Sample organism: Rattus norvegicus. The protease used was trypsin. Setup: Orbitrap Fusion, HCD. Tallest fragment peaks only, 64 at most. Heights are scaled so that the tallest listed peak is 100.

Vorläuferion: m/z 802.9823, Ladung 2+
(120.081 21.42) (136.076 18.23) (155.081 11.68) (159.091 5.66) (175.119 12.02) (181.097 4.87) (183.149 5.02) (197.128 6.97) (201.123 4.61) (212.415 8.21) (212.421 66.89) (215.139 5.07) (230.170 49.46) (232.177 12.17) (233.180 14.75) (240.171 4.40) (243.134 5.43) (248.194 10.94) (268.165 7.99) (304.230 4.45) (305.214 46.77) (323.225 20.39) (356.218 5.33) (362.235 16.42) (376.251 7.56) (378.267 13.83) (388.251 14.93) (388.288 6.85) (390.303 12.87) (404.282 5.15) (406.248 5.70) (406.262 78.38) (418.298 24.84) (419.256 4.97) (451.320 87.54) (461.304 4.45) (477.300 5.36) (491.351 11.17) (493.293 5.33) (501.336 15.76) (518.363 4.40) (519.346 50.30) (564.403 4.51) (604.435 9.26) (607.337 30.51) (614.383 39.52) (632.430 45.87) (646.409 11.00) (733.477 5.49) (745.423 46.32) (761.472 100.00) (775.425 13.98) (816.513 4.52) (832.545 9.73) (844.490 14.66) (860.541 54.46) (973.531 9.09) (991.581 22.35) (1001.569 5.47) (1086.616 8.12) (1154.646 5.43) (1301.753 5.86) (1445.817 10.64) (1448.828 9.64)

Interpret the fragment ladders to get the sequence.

At charge 2+, a precursor m/z of 802.9823 gives a neutral mass of 1603.950 Da.

Starting from water plus a proton (19.018), the y series reads from the C-terminus:
y1 451.320: +432.302 = K(+304.21)
y2 614.383: +163.063 = Y
y3 745.423: +131.040 = M
y4 844.490: +99.067 = V
y5 973.531: +129.041 = E
y6 1086.616: +113.085 = L/I
Last y ion to MH+: 518.34 = maybe L/I + T, after taking off the terminal +304.21; order not shown

b series from the N-terminal end, starting value H+ (1.007):
b1 406.262: +405.255 = T with the terminal +304.21
b2 519.346: +113.084 = L/I
b3 632.430: +113.084 = L/I
b4 761.472: +129.042 = E
b5 860.541: +99.069 = V
b6 991.581: +131.040 = M
b7 1154.646: +163.065 = Y
From the final b ion to the whole peptide (MH+ minus water): 432.30 = K(+304.21)

It matches (tmtpro)-TILEVMYK(tmtpro), which is 1603.950 Da by calculation. The ladders do not distinguish L from I.

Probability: 99%
Peak assignments: 451.320 -> y1, 614.383 -> y2, 745.423 -> y3, 844.490 -> y4, 973.531 -> y5, 1086.616 -> y6, 406.262 -> b1, 519.346 -> b2, 632.430 -> b3, 761.472 -> b4, 860.541 -> b5, 991.581 -> b6, 1154.646 -> b7, 501.336 -> b2-H2O, 378.267 -> a1, 491.351 -> a2, 604.435 -> a3, 733.477 -> a4, 832.545 -> a5, 215.139 -> internal-LE-CO, 243.134 -> internal-LE, 356.218 -> internal-ILE, 136.076 -> Imm-Y, 305.214 -> cleaved tag